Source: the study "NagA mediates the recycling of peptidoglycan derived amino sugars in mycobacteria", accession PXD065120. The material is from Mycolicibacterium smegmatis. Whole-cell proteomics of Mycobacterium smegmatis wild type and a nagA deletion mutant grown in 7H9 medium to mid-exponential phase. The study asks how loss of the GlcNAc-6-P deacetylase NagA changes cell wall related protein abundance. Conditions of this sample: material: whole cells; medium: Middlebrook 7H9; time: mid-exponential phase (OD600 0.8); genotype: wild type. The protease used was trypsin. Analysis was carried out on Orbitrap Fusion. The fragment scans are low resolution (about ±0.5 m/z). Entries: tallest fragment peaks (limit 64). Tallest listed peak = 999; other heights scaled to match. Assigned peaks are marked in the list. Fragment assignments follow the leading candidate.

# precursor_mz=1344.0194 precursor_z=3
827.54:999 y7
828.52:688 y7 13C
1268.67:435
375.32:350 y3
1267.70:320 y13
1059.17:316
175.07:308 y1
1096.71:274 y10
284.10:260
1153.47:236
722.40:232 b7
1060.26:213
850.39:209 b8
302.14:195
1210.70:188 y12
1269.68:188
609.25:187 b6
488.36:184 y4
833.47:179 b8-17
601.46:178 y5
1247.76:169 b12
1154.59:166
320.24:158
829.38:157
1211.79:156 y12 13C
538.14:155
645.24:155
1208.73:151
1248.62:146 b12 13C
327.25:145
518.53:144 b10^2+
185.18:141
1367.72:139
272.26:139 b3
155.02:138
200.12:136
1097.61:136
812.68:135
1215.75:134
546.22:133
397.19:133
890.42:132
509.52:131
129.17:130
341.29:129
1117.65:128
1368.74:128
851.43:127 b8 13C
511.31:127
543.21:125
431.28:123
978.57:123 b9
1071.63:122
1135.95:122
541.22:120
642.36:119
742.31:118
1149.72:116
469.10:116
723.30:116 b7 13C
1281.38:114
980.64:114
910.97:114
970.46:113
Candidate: SAIHEALQQGLVTEDM[+15.9949]PGELTSGVALVGGGPGDPELITVR (90%)
PTMs: oxidation on M16
Formula: C173H285N47O61S
Monoisotopic mass: 4029.0365 Da
Share of listed intensity explained: 45%
Bonds covered: 15 of 39
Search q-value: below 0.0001
Taxon: Mycolicibacterium smegmatis
Neutral mass: 4029.036 Da
Order not shown by the fragments: S1-I3, H4-A6, L11-V12, T13-V27, P31-D33, P34-E35, T38-V39